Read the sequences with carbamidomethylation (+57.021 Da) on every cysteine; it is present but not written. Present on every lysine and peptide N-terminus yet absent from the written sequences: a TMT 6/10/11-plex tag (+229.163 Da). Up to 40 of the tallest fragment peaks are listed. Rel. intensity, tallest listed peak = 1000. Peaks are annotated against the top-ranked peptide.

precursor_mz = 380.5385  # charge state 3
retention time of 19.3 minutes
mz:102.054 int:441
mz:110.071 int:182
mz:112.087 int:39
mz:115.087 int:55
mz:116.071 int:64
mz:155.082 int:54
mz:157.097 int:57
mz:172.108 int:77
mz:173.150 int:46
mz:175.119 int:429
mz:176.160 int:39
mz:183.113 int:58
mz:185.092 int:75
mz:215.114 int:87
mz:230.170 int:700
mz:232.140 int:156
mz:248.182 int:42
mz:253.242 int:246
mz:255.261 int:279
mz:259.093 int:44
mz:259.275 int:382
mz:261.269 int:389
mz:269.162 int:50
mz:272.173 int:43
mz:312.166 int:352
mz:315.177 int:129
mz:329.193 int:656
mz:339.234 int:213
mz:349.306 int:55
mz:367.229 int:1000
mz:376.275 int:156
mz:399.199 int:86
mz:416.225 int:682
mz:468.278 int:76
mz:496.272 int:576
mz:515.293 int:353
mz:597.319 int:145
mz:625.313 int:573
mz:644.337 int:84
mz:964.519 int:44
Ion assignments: 175.119 y1 | 232.140 y2 | 329.193 y3 | 416.225 y4 | 515.293 y5 | 644.337 y6 | 367.229 b1 | 496.272 b2 | 625.313 b3 | 215.114 y2-NH3 | 312.166 y3-NH3 | 399.199 y4-NH3 | 339.234 a1 | 468.278 a2 | 597.319 a3 | 155.082 PG internal | 157.097 SP-CO internal | 185.092 SP internal | 259.093 EE internal | 102.054 Imm-E | 110.071 Imm-H | 112.087 Imm-R-NH3 | 230.170 cleaved tag
Sequence: HEEVSPGR
Chance of being right: 99%
Runners-up: nothing close
Modifications: only the fixed ones; Calculated monoisotopic mass: 1138.5934 Da; Precursor error: +0.3 ppm; Share of listed intensity explained: 77%; Bonds covered: 7 of 7; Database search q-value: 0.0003; Residues the ladder does not order: none

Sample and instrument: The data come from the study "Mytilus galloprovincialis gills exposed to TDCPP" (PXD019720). The sample comes from Mytilus galloprovincialis. Recorded for this sample: run type: fraction series; material: gills; mixed conditions: control, solvent control (acetone) and TDCPP 10 µg/L at 7 and 28 days; extract: high pH reversed-phase peptide fraction; fraction: fraction 4. Digest: trypsin. Instrument of acquisition: LTQ Orbitrap Elite.